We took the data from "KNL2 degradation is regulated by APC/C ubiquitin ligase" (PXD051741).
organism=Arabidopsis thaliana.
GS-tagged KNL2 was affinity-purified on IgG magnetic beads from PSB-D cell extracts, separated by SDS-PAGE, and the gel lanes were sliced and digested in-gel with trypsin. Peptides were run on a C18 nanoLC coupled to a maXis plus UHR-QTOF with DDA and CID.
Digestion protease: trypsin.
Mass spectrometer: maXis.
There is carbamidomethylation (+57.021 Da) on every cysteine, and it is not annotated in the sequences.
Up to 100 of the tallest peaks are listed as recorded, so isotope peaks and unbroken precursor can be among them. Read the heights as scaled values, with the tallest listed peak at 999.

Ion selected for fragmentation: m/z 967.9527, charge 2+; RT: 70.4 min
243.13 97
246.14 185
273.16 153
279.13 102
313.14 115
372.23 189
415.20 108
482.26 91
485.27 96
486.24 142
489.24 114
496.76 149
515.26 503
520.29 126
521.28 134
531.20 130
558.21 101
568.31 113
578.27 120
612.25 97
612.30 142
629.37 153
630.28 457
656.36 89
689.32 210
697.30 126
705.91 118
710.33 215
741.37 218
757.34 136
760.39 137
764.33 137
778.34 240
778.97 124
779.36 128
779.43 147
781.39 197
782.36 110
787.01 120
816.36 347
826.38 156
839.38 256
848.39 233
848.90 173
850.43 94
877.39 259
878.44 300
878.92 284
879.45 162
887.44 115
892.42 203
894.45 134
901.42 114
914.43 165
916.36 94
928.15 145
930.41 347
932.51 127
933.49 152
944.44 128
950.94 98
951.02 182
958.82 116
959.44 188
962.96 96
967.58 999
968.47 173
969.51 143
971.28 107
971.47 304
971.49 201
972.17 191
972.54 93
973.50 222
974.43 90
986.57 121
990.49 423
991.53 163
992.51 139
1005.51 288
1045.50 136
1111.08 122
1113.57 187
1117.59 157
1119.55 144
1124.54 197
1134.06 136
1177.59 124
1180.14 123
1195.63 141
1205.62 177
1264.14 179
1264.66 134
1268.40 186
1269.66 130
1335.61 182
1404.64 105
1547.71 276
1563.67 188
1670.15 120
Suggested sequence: (+26.02)-VFVNDQYLNWDPENR (prob. 0.90)
Mods: an acetaldehyde adduct on the N-terminus
Calculated mass: 1933.8959 Da
Precursor error: -2.6 ppm
Matched intensity: 17%
Bonds covered: 7 of 14
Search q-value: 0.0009
Residues the ladder does not order: V1-F2, N4-Y7, P12-R15
Annotated peaks: y4 = 515.26 | y5 = 630.28 | y6 = 816.36 | y7 = 930.41 | y12 = 1563.67 | b2 = 273.16 | b3 = 372.23 | b7 = 892.42 | b8 = 1005.51 | b9 = 1119.55 | parent-NH3^2 = 959.44